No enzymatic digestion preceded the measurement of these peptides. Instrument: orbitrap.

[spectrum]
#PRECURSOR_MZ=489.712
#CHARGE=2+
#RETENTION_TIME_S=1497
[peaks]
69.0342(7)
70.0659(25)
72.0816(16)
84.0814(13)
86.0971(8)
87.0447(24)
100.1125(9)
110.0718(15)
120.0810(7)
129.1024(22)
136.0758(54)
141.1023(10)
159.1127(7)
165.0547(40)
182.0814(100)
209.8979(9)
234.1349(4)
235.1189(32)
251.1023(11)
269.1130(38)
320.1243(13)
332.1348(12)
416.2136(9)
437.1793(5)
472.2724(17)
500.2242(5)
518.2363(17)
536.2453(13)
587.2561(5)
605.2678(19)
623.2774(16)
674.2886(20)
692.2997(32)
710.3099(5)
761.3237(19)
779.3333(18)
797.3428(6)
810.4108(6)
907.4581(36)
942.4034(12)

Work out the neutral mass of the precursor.
With 1.00728 as the proton mass, (m/z − 1.00728) × 2 = 977.409 Da.

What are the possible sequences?
HPDSVSSSY (confidence 0.99)

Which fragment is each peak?
182.0814 is y1, 269.1130 is y2, 235.1189 is b2, 437.1793 is b4, 536.2453 is b5, 623.2774 is b6, 710.3099 is b7, 797.3428 is b8, 251.1023 is y2-H2O, 332.1348 is b3-H2O, 518.2363 is b5-H2O, 605.2678 is b6-H2O, 692.2997 is b7-H2O, 779.3333 is b8-H2O, 70.0659 is immonium P, 72.0816 is immonium V, 110.0718 is immonium H, 136.0758 is immonium Y

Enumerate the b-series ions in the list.
b2, b4, b5, b6, b7 and b8.

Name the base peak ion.
The signal at m/z 182.0814 is annotated y1: the last residue (Y), charge 1+.